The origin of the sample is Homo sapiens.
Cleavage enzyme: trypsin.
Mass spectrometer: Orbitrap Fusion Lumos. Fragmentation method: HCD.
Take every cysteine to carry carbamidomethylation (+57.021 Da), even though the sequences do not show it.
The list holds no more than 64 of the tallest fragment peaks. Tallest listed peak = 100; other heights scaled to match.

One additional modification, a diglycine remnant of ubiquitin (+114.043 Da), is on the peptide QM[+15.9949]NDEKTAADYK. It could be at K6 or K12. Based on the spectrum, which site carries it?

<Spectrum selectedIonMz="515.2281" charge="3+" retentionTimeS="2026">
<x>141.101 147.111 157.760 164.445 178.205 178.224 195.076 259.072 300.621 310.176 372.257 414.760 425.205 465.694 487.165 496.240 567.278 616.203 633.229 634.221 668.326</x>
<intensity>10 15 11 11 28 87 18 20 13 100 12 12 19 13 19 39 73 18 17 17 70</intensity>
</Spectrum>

Evidence: y2+ at 310.176, y5+ at 567.278 and y6+ at 668.326. Fits K6. Does not fit K12. So it is K6: QM[+15.9949]NDEK[+114.0429]TAADYK.

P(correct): 99%
Explained peaks:
310.18,y2+
567.28,y5+
668.33,y6+
496.24,y4+
259.07,b2-NH3+
487.17,b4-H2O+
425.21,y3+
616.20,b5-H2O+
147.11,y1+